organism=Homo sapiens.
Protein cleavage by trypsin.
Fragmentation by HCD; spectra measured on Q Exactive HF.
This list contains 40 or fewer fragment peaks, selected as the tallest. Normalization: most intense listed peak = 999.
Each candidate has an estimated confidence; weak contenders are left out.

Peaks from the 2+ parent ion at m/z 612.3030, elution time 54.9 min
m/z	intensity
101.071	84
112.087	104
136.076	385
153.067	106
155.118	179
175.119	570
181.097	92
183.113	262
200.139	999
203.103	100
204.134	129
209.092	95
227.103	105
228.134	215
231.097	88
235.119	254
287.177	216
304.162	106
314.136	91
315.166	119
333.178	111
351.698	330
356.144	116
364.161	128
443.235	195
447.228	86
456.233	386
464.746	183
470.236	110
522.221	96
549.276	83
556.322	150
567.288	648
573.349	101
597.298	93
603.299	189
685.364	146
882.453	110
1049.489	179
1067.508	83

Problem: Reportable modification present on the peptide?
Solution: Yes. Modification list: cyclisation to pyroglutamate on the N-terminus.

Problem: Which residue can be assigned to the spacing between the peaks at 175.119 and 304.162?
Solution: gap=129.043; residue=glutamate (E); residue mass=129.043

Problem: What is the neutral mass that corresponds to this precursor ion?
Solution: Mass (neutral) 1222.591 Da, computed as (m/z − 1.00728) × 2.

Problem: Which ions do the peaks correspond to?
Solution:
m/z 175.119: y1 +R
m/z 304.162: y2 +E
m/z 573.349: y4 +IR
m/z 351.698: y5²⁺ +E
m/z 464.746: y7²⁺ +PE
m/z 209.092: b2 +[Gln->pyro-Glu]-QP
m/z 522.221: b5 +SPE
m/z 1049.489: b9
m/z 443.235: y3-NH3
m/z 556.322: y4-NH3
m/z 685.364: y5-NH3
m/z 456.233: y7-NH3²⁺
m/z 181.097: a2
m/z 603.299: precursor-H2O²⁺
m/z 314.136: int SPE
m/z 356.144: int PEE
m/z 101.071: imm Q
m/z 112.087: imm R-NH3

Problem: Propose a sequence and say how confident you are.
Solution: [Gln->pyro-Glu]-QPSPEEIRER
Probability correct: 0.99

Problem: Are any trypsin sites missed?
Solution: Yes: after R8 (1 in all).

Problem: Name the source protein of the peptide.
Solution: Protein PRRC2C (PRRC2C, Q9Y520), residues 498 to 507.

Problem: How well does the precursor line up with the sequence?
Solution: The deviation from the calculated m/z of 612.3044 is -2.3 ppm.